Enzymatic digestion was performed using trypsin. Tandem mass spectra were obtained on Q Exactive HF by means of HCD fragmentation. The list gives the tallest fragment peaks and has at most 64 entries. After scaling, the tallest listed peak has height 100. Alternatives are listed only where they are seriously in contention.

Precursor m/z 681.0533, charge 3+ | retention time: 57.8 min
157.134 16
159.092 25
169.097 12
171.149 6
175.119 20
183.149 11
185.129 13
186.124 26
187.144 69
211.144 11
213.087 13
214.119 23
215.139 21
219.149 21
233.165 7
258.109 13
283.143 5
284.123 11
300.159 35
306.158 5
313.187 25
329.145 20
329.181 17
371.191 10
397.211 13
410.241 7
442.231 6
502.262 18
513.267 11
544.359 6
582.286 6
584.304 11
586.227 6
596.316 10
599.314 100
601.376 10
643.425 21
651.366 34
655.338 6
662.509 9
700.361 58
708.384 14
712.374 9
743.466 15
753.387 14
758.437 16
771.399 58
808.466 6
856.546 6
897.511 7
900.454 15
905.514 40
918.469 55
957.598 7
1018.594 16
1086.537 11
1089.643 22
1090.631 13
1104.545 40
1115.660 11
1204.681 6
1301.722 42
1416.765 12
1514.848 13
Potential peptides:
1) TLNVVVNPDALFDVQIKR - secure
Modified residues: none | Calculated mass: 2040.1368 Da | Precursor error: +0.6 ppm | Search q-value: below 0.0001 | Observed mass: 2040.138 Da | Order taken from the database: T1-L2, F12-D13, Q15-K17
Fragment annotation: 187.144: a2, 1301.722: y11, 905.514: y7, 651.366: y11 2+, 313.187: internal NVV, 1089.643: y9, 215.139: b2, 643.425: y5, 175.119: y1, 329.181: b3, 1018.594: y8, 708.384: y12 2+, 1514.848: y13, 397.211: internal PDAL, 284.123: internal PDA, 410.241: b4-H2O, 544.359: y4, 1204.681: y10